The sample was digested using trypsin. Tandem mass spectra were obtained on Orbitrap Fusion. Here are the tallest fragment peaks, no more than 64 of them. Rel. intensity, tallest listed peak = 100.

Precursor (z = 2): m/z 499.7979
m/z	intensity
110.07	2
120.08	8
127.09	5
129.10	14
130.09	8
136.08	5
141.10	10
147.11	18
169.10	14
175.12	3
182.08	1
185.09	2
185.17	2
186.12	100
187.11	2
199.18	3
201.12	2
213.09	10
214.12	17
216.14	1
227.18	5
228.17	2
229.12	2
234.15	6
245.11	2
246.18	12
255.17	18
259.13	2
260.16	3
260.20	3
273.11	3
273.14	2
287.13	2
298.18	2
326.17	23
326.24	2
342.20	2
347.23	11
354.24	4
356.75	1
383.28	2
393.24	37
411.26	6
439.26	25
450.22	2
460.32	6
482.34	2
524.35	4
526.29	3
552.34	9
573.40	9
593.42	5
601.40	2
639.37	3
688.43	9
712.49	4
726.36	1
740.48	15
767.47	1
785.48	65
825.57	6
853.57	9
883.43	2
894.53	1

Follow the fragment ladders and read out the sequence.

The precursor ion at m/z 499.7979 carries charge 2+, so its neutral mass is 997.581 Da.

We read the y series from the C-terminus, starting from water plus a proton (19.018):
y1 147.11: +128.09 = K
y2 234.15: +87.04 = S
y3 347.23: +113.08 = L/I
y4 460.32: +113.09 = L/I
y5 573.40: +113.08 = L/I
y6 688.43: +115.03 = D
y7 785.48: +97.05 = P
Delta (MH+ - last y): 213.11 = tentatively G + R, or N + V, order unknown

Sequence with mass gaps: (213.11 Da)PDLLLSK. I and L are not distinguished.

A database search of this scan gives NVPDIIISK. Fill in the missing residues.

NV weighs 213.111, for the gap of 213.11.
Whole peptide: calculated 997.581 Da, measured 997.581.

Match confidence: very high
Ions assigned: 147.11 = y1, 234.15 = y2, 347.23 = y3, 460.32 = y4, 573.40 = y5, 688.43 = y6, 785.48 = y7, 393.24 = y7(2+), 214.12 = b2, 129.10 = y1-18, 130.09 = y1-17, 216.14 = y2-18, 767.47 = y7-18, 186.12 = a2, 185.09 = int PD-28, 199.18 = int II-28, 201.12 = int IS, 213.09 = int PD, 227.18 = int II, 229.12 = int DI, 326.17 = int PDI, 342.20 = int DII, 439.26 = int PDII, 552.34 = int PDIII, 639.37 = int PDIIIS